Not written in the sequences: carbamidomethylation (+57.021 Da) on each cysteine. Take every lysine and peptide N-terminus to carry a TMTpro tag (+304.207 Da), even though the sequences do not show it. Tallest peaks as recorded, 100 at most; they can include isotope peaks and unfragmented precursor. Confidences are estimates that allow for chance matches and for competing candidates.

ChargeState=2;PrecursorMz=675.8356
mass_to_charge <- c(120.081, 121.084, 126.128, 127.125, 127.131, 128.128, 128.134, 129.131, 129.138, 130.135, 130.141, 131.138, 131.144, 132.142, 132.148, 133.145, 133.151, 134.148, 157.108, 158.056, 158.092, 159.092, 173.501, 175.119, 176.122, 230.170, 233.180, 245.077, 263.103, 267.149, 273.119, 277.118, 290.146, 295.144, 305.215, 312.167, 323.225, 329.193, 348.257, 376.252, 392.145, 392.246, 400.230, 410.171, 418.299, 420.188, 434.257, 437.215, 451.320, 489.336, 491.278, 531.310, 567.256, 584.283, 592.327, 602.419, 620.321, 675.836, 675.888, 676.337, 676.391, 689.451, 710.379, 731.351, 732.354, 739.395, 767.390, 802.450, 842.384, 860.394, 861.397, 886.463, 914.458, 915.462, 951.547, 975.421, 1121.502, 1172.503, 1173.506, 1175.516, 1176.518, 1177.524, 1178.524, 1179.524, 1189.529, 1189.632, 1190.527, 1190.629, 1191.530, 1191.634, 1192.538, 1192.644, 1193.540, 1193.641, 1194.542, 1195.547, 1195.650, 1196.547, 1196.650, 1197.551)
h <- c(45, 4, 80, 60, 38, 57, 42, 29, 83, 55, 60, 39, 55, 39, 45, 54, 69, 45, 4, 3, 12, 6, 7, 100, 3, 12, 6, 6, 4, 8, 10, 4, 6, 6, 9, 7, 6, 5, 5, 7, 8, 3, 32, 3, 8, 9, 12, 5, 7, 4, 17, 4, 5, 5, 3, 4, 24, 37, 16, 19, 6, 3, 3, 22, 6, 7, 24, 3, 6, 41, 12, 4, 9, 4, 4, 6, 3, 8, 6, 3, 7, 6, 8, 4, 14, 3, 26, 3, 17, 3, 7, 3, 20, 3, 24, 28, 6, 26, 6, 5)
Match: ADEFFFDR
Match confidence: 99%
Elemental formula: C57[13C]7H88N12[15N]2O18; Mass error: -0.7 ppm; Explained intensity: 77%; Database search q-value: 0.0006; From protein: Voltage-gated potassium channel KCNC1 (Kcnc1, P25122)
Ions assigned: 120.081 = imm. F; 121.084 = imm. F isotope; 126.128 = reporter; 127.125 = reporter; 127.131 = reporter; 128.128 = reporter; 128.134 = reporter; 129.131 = reporter; 129.138 = reporter; 130.135 = reporter; 130.141 = reporter; 131.138 = reporter; 131.144 = reporter; 132.142 = reporter; 132.148 = reporter; 133.145 = reporter; 133.151 = reporter; 134.148 = reporter; 157.108 = y1-H2O+; 158.092 = y1-NH3+; 175.119 = y1+; 176.122 = y1+ isotope; 245.077 = internal DE; 263.103 = internal FD; 267.149 = internal FF-CO; 273.119 = y2-NH3+; 277.118 = internal EF; 290.146 = y2+; 295.144 = internal FF; 305.215 = intact tag; 348.257 = a1+; 376.252 = b1+; 392.145 = internal DEF; 410.171 = internal FFD; 420.188 = y3-NH3+; 437.215 = y3+; 491.278 = b2+; 567.256 = y4-NH3+; 584.283 = y4+; 592.327 = a3+; 620.321 = b3+; 675.836 = precursor++; 676.337 = precursor++ isotope; 731.351 = y5+; 732.354 = y5+ isotope; 739.395 = a4+; 767.390 = b4+; 842.384 = y6-H2O+; 860.394 = y6+; 861.397 = y6+ isotope; 886.463 = a5+; 914.458 = b5+; 915.462 = b5+ isotope; 975.421 = y7+

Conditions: Biological source: Rattus norvegicus. Sample details: material: whole brain. Cleavage enzyme: trypsin. Note that the data were acquired on Orbitrap Fusion with HCD fragmentation.